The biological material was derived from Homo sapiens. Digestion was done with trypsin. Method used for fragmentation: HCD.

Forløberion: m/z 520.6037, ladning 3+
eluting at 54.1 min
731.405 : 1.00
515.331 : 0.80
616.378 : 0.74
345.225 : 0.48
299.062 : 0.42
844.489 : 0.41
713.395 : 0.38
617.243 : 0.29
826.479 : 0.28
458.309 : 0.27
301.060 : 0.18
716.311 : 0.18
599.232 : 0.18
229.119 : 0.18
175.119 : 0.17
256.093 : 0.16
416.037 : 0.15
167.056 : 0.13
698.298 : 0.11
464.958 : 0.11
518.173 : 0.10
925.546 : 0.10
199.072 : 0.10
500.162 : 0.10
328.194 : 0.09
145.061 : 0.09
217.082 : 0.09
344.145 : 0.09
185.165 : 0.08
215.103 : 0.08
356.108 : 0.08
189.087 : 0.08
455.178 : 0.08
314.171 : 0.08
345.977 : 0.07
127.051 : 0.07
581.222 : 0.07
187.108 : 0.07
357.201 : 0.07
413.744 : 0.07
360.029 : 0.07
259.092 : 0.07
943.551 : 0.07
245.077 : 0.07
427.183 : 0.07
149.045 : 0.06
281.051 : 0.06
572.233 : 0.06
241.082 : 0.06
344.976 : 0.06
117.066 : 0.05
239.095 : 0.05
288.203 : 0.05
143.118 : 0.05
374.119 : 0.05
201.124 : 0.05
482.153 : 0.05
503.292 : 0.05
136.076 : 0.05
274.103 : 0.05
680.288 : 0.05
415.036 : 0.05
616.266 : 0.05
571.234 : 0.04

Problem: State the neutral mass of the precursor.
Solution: 1558.789 Da = 3 × (m/z − 1.00728).

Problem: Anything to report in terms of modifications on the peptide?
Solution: Yes, specifically deamidation on Q4.

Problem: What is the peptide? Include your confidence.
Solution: GSEQ(+0.98)DVVIDTGLGLR
Probability correct: 99%

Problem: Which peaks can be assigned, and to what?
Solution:
a(2) 117.07
b(2)-H2O 127.05
b(2) 145.06
y(1) 175.12
int. DV-CO 187.11
int. SE-CO 189.09
int. SE-H2O 199.07
int. ID-CO 201.12
int. DV 215.10
int. SE 217.08
int. ID 229.12
int. EQ(+0.98)-H2O 241.08
int. Q(+0.98)D 245.08
b(3)-H2O 256.09
int. EQ(+0.98) 259.09
b(3) 274.10
y(2) 288.20
int. DVV 314.17
y(3)-NH3 328.19
int. Q(+0.98)DV 344.15
y(3) 345.23
int. EQ(+0.98)D-H2O 356.11
y(7)-H2O++ 357.20
int. EQ(+0.98)D 374.12
y(8)-H2O++ 413.74
y(4) 458.31
b(5)-H2O 500.16
y(5) 515.33
b(5) 518.17
b(6)-H2O 599.23
y(6) 616.38
b(6) 617.24
b(7)-H2O 698.30
y(7)-H2O 713.40
b(7) 716.31
y(7) 731.41
y(8)-H2O 826.48
y(8) 844.49
y(9)-H2O 925.55
y(9) 943.55

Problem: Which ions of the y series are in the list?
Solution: y1, y2, y3, y4, y5, y6, y7, y8 and y9.

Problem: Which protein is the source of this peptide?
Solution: Acyl-coenzyme A thioesterase MBLAC2 (MBLAC2, Q68D91), residues 37 to 51.

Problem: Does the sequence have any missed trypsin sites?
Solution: No, none.

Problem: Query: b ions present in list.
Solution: b2, b3, b5, b6 and b7.